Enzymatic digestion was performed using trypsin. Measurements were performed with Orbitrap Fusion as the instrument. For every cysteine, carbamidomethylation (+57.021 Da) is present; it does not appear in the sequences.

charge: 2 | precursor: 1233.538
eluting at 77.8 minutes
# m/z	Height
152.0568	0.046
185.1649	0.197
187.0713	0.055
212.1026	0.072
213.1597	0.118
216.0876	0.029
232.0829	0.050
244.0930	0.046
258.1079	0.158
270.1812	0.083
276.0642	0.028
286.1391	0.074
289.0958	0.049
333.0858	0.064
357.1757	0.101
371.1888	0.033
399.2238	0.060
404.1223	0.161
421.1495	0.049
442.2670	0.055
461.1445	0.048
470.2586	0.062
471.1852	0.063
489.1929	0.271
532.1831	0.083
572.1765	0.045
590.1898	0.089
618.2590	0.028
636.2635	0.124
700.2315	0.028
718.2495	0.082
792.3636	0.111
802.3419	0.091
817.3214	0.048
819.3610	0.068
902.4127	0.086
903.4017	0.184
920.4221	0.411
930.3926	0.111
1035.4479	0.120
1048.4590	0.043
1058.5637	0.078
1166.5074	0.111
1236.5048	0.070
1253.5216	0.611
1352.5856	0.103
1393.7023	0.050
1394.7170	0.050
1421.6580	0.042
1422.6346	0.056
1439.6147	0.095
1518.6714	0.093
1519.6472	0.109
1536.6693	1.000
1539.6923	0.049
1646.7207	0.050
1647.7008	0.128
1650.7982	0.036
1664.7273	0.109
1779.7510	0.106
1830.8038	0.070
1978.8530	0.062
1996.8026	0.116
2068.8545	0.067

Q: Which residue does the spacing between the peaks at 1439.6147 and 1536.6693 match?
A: Taking the difference yields 97.0546, in agreement with proline (P), residue mass 97.0528.

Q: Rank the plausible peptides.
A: IVGEAGCDQPSVSMDQRFPNGSD (0.99)

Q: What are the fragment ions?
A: 185.1649: a2, 187.0713: int. GE, 212.1026: int. PN, 213.1597: b2, 244.0930: int. DQ, 258.1079: int. GEA, 270.1812: b3, 276.0642: int. CD, 286.1391: int. VGE, 289.0958: int. AGC, 333.0858: int. GCD, 357.1757: int. VGEA, 371.1888: int. PSVS, 399.2238: b4, 404.1223: int. CDQ, 442.2670: a5, 461.1445: int. GCDQ, 470.2586: b5, 471.1852: y5-H2O, 489.1929: y5, 618.2590: y6-H2O, 636.2635: y6, 792.3636: y7, 802.3419: b8, 902.4127: y8-H2O, 903.4017: y8-NH3, 920.4221: y8, 930.3926: b9, 1035.4479: y9, 1236.5048: y11-NH3, 1253.5216: y11, 1352.5856: y12, 1439.6147: y13, 1518.6714: y14-H2O, 1519.6472: y14-NH3, 1536.6693: y14, 1646.7207: y15-H2O, 1647.7008: y15-NH3, 1664.7273: y15, 1779.7510: y16, 1830.8038: b17, 1996.8026: y18